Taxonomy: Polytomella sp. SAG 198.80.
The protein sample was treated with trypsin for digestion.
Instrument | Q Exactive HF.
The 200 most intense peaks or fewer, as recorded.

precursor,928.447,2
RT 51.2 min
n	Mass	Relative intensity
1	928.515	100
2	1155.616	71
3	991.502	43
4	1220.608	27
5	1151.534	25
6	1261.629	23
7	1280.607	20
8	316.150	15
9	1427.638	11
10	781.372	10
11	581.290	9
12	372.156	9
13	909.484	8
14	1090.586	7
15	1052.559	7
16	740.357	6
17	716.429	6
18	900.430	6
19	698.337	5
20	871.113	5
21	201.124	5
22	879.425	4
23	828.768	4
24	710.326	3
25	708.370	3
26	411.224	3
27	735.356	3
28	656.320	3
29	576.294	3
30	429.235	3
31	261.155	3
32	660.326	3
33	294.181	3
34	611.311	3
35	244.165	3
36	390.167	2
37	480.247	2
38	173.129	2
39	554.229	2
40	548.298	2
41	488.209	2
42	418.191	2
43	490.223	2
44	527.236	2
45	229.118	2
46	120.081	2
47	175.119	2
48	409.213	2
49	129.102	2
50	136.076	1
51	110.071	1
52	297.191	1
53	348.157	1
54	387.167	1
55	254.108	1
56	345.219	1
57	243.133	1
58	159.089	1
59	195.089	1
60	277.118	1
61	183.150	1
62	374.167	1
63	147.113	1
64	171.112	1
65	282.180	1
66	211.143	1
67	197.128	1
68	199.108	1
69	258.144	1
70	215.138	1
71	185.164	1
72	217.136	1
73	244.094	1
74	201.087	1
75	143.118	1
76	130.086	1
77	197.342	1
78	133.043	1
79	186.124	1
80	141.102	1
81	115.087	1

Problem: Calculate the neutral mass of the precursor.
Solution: It is 1854.879 Da, since (m/z − 1.00728) × 2 gives that value.

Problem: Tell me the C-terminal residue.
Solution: Lysine, symbol K.

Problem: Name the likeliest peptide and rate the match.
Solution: SLDLFEC[Carbamidomethyl]PIAETADFK
Match confidence: 99%

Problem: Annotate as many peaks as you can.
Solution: 120.081 is imm F, 129.102 is y1-H2O, 130.086 is y1-NH3, 133.043 is imm C(cam), 147.113 is y1, 173.129 is a2, 201.124 is b2, 282.180 is internal-PIA, 294.181 is y2, 316.150 is b3, 409.213 is y3, 411.224 is b4-H2O, 429.235 is b4, 480.247 is y4, 576.294 is b5, 581.290 is y5, 710.326 is y6, 781.372 is y7, 991.502 is y9, 1151.534 is y10, 1280.607 is y11, 1427.638 is y12